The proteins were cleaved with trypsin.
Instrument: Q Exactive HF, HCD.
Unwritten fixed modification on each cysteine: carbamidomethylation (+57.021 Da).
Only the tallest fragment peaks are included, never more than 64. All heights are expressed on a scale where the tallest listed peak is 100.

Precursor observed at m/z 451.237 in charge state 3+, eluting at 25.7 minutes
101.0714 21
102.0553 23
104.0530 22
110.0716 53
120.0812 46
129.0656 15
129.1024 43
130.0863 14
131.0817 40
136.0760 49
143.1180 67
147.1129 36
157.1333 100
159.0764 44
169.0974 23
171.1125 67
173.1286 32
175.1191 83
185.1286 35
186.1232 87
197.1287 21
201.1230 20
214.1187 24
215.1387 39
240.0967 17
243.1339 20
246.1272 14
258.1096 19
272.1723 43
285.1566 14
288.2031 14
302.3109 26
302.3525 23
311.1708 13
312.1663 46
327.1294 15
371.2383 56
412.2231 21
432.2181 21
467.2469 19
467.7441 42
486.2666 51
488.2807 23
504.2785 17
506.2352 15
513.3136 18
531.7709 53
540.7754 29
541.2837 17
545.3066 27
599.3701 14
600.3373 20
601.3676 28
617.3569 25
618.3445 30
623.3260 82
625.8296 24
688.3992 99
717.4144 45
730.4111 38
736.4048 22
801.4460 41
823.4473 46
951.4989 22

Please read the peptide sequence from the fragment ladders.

Neutral precursor mass: 1350.689 Da, from m/z 451.237 at charge 3+.

Start at 19.018 (water plus a proton) and follow the y series from the C-terminus:
y1 175.1191: +156.1013 = R
y2 272.1723: +97.0532 = P
y3 371.2383: +99.0660 = V
y4 486.2666: +115.0283 = D
y5 623.3260: +137.0594 = H
y6 736.4048: +113.0788 = L/I
y7 823.4473: +87.0425 = S
y8 951.4989: +128.0516 = Q
Between the last y ion and the whole peptide (MH+): 400.20 = an open gap

Together the steps give (400.20 Da)QSLHDVPR, with each open stretch written as its mass. L stands for leucine or isoleucine, which have the same mass.

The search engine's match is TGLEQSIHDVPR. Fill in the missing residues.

400.20: TGLE, 400.196 by calculation
Total: 1350.689 Da calculated, 1350.689 Da from the precursor.

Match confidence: 99%
Ion assignments: 186.1232 is y3++, 175.1191 is y1, 623.3260 is y5, 371.2383 is y3, 531.7709 is b10-H2O++, 110.0716 is imm(H), 486.2666 is y4, 312.1663 is y5++, 823.4473 is y7, 159.0764 is b2, 272.1723 is y2, 467.7441 is y8-NH3++, 131.0817 is a2, 540.7754 is b10++, 625.8296 is y11++, 102.0553 is imm(E), 951.4989 is y8, 736.4048 is y6, 101.0714 is imm(Q), 412.2231 is y7++, 467.2469 is y8-H2O++